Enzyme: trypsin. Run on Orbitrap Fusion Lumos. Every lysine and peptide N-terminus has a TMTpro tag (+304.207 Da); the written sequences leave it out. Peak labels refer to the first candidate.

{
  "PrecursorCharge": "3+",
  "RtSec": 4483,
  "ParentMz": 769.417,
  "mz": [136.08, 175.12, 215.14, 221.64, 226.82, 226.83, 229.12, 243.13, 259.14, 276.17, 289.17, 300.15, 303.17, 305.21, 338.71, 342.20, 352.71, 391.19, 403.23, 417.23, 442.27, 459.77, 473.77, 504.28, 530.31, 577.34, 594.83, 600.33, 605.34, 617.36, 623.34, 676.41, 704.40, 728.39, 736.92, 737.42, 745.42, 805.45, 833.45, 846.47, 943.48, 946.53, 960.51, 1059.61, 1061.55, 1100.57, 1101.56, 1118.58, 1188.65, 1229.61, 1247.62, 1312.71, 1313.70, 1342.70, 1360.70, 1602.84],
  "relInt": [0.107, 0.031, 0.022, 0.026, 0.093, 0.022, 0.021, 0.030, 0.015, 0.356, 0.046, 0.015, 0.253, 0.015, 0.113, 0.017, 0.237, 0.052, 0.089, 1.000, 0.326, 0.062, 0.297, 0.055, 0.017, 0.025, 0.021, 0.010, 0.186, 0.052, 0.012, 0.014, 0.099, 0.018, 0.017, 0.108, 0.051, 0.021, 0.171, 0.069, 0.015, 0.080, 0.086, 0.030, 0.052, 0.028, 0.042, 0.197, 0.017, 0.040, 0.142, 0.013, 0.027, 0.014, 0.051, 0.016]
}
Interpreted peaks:
| m/z | ion |
|---|---|
| 136.08 | immonium Y |
| 175.12 | y1 |
| 215.14 | int EL-CO |
| 221.64 | b1^2 |
| 229.12 | int VE |
| 243.13 | int EL |
| 259.14 | y2-NH3 |
| 276.17 | y2 |
| 300.15 | int LEG |
| 303.17 | b2^2 |
| 305.21 | whole tag |
| 342.20 | int VEL |
| 352.71 | b3^2 |
| 391.19 | y3 |
| 417.23 | b4^2 |
| 442.27 | b1 |
| 473.77 | b5^2 |
| 504.28 | y4 |
| 530.31 | b6^2 |
| 577.34 | a2 |
| 594.83 | b7^2 |
| 600.33 | y5-NH3 |
| 605.34 | b2 |
| 617.36 | y5 |
| 623.34 | b8^2 |
| 676.41 | a3 |
| 704.40 | b3 |
| 728.39 | y6-NH3 |
| 745.42 | y6 |
| 805.45 | a4 |
| 833.45 | b4 |
| 846.47 | y7 |
| 943.48 | y8-NH3 |
| 946.53 | b5 |
| 960.51 | y8 |
| 1059.61 | b6 |
| 1061.55 | y9 |
| 1100.57 | y10-H2O |
| 1101.56 | y10-NH3 |
| 1118.58 | y10 |
| 1188.65 | b7 |
| 1229.61 | y11-H2O |
| 1247.62 | y11 |
| 1342.70 | y12-H2O |
| 1360.70 | y12 |
| 1602.84 | y14 |
Plausible peptides:
1. HYVELLEGTNTQLLDTR: secure
Mods: only the fixed ones
Chemical formula: C95[13C]7H165N25[15N]2O33
Backbone bonds with an ion: 16 of 16
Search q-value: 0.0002
Neutral mass: 2305.229 Da